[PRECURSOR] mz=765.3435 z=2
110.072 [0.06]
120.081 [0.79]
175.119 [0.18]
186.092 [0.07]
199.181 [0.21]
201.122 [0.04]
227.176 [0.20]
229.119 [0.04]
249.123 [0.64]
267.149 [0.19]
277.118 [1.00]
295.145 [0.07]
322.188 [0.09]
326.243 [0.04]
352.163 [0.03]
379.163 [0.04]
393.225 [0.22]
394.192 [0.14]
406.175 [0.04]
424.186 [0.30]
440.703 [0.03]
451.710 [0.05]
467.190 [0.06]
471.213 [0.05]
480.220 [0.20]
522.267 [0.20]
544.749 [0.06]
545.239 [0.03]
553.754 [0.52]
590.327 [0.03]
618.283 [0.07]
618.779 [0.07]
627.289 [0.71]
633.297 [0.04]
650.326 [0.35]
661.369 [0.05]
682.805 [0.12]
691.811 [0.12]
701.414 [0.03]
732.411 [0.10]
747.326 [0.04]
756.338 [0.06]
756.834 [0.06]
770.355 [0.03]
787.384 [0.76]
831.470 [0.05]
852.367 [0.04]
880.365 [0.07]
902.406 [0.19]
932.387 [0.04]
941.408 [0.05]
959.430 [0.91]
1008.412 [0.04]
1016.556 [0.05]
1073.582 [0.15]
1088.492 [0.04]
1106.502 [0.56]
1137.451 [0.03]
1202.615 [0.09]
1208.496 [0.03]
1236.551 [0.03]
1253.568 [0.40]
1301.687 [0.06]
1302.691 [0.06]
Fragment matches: 110.072 -> H immonium, 120.081 -> F immonium, 175.119 -> y_1, 249.123 -> a_2, 267.149 -> internal FF-CO, 277.118 -> b_2, 295.145 -> internal FF, 322.188 -> y_2, 352.163 -> internal FFG, 393.225 -> y_3, 394.192 -> y_6++, 406.175 -> b_3-H2O, 424.186 -> b_3, 451.710 -> y_7++, 467.190 -> internal FFGD, 471.213 -> y_8-H2O++, 480.220 -> y_8++, 522.267 -> y_4, 544.749 -> y_9-H2O++, 545.239 -> y_9-NH3++, 553.754 -> y_9++, 618.283 -> y_10-H2O++, 618.779 -> y_10-NH3++, 627.289 -> y_10++, 633.297 -> y_5-NH3, 650.326 -> y_5, 682.805 -> y_11-H2O++, 691.811 -> y_11++, 756.338 -> p-H2O++, 756.834 -> p-NH3++, 770.355 -> y_6-NH3, 787.384 -> y_6, 852.367 -> a_7, 880.365 -> b_7, 902.406 -> y_7, 959.430 -> y_8, 1008.412 -> b_8, 1088.492 -> y_9-H2O, 1106.502 -> y_9, 1208.496 -> b_10, 1236.551 -> y_10-NH3, 1253.568 -> y_10
Proposed sequence: FEFFGDHQEAFR
Posterior probability: 99%
Modifications: none; Formula: C72H92N18O20; Calculated mass: 1528.6735 Da; Error: -0.7 ppm; Intensity explained: 86%; Bond coverage: 11 of 11; Order not fixed by the main ion series: none

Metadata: Origin (species): Homo sapiens. The method of fragmentation was HCD.